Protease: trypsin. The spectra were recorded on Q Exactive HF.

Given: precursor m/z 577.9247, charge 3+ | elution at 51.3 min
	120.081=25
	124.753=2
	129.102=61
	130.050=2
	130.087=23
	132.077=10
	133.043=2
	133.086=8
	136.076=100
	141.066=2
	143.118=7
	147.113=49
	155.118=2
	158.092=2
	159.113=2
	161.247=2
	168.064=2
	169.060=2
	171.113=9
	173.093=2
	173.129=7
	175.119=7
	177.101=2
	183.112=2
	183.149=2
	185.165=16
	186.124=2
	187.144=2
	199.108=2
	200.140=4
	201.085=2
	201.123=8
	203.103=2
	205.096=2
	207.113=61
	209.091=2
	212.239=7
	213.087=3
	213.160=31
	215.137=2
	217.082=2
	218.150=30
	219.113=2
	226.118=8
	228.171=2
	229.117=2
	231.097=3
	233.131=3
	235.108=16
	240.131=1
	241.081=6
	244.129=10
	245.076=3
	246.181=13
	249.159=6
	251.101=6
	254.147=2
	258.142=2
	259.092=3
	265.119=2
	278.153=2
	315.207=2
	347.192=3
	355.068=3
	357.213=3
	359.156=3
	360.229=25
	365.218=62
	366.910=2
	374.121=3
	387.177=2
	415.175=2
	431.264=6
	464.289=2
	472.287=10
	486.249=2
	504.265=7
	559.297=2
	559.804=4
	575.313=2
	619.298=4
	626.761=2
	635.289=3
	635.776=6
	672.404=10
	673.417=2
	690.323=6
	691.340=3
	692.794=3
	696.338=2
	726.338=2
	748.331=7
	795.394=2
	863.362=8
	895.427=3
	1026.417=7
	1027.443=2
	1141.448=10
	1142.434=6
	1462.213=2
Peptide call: AYLDKDYDEDEEVK, very strong, 99%
Elemental formula: C75H110N16O31
Calculated monoisotopic mass: 1730.7523 Da
Precursor error: -0.0 ppm
Bond coverage: 11 of 13
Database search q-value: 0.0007
Measured neutral mass: 1730.752 Da
What each peak is: y1-H2O = 129.102 | y1-NH3 = 130.087 | imm Y = 136.076 | y1 = 147.113 | a2 = 207.113 | y2-H2O = 228.171 | b2 = 235.108 | y4-NH3++ = 244.129 | y2 = 246.181 | y3-H2O = 357.213 | internal DKD = 359.156 | internal EDE = 374.121 | y4-H2O = 486.249 | y4 = 504.265 | y5 = 619.298 | y10-NH3++ = 626.761 | y10++ = 635.289 | y11++ = 692.794 | y6 = 748.331 | y7 = 863.362 | y8 = 1026.417 | y9 = 1141.448 | y9 iso1 = 1142.434